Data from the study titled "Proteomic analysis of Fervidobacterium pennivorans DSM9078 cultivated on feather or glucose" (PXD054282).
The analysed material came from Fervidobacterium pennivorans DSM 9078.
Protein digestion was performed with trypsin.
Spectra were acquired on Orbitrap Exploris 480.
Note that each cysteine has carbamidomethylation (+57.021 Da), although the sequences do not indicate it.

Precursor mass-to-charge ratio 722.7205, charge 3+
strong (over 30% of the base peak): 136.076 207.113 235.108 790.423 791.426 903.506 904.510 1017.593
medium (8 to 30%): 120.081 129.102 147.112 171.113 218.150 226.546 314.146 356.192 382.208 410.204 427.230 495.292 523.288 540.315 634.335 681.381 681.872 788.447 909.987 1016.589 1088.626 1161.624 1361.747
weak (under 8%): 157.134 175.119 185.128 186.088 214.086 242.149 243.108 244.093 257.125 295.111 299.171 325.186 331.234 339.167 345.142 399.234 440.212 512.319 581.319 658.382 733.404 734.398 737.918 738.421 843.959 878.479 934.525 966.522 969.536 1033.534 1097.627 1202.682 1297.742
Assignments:
- 147.112: y1
- 218.150: y2
- 331.234: y3
- 658.382: y6
- 1033.534: y9
- 1161.624: y10
- 581.319: y10++
- 1361.747: y12
- 681.381: y12++
- 737.918: y13++
- 788.447: y14++
- 909.987: y16++
- 966.522: y17++
- 235.108: b2
- 129.102: y1-H2O
- 969.536: y9-CH4SO
- 1097.627: y10-CH4SO
- 1297.742: y12-CH4SO
- 843.959: y15-NH3++
- 934.525: y17-CH4SO++
- 207.113: a2
- 345.142: internal-DQT
- 136.076: imm. Y
- 738.421: y13++ iso1
Possible peptides:
1. YALDQTISIKDM[Oxidation]IQQAIAK | near certain, 99%
Modified residues: oxidation on M12 | Mass error: -0.2 ppm | Cleavages seen: 11 of 18 | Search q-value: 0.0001 | Neutral mass: 2165.140 Da | Order not shown by the fragments: Y1-A2, D4-Q5, S8-I9, D11-I13, Q14-A16
Further peaks fit a co-eluting peptide: LGANAILGVSMAVAR (2+, m/z 721.91): b2 171.113, y1 175.119, b3 242.149, b4 356.192, b5 427.230, b6 540.315, y6 634.335, y7 733.404, y8 790.423, y9 903.506, y10 1016.589